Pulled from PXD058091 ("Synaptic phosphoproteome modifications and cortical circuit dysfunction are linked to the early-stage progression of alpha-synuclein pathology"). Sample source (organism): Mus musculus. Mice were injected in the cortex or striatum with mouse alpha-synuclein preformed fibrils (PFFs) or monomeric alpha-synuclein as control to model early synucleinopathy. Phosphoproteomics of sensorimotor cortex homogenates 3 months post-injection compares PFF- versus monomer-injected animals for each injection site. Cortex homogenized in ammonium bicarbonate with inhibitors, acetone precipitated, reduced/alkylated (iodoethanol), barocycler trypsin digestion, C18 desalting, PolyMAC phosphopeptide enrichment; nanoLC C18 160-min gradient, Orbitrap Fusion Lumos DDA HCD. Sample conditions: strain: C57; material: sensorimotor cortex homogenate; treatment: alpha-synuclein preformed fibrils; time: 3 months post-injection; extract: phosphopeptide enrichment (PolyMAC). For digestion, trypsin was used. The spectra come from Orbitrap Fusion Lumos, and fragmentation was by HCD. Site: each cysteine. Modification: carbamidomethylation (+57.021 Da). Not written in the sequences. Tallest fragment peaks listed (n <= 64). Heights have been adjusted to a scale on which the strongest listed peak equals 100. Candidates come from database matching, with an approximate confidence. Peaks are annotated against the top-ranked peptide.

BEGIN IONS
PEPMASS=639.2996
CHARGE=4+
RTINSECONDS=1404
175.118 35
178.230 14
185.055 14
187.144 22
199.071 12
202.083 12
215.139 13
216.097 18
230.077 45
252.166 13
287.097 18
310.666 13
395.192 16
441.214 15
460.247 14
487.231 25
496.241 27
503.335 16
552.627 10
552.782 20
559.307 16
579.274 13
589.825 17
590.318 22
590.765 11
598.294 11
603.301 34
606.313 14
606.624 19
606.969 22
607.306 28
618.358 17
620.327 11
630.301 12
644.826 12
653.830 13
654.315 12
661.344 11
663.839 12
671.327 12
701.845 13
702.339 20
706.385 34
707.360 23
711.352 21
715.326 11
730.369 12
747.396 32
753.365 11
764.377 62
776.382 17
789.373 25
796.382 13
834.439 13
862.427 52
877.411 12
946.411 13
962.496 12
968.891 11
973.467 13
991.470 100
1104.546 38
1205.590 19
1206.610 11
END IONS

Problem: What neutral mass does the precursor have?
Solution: 2553.169 Da, found by subtracting 1.00728 from the m/z and multiplying the difference by 4.

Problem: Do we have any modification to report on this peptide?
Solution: No reportable modification.

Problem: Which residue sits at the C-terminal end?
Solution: It is arginine (R).

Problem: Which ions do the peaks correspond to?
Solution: 175.118 -> y1 +R, 503.335 -> y4 +TKV, 252.166 -> y4++, 618.358 -> y5 +D, 747.396 -> y6 +E, 862.427 -> y7 +D, 991.470 -> y8 +E, 496.241 -> y8++, 1104.546 -> y9 +I, 552.782 -> y9++, 1205.590 -> y10 +T, 603.301 -> y10++, 653.830 -> y11++ +T, 230.077 -> b2 +ND, 287.097 -> b3 +G, 946.411 -> b9, 730.369 -> y6-NH3, 973.467 -> y8-H2O, 487.231 -> y8-H2O++, 644.826 -> y11-H2O++, 701.845 -> y12-H2O++, 702.339 -> y12-NH3++, 796.382 -> y14-NH3++, 202.083 -> a2, 187.144 -> internal-TI-CO, 215.139 -> internal-TI, 216.097 -> internal-TN

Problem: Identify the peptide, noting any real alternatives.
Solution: NDGVKESSESTNTTIEDEDTKVR
ID confidence: 99%

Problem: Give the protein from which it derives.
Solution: Calcium/calmodulin-dependent protein kinase type II subunit alpha (Camk2a, P11798), residues 324 to 346.

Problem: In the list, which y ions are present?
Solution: y1, y4, y5, y6, y7, y8, y9, y10 and y11.

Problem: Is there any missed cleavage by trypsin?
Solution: 2, C-terminal to K5 and K21.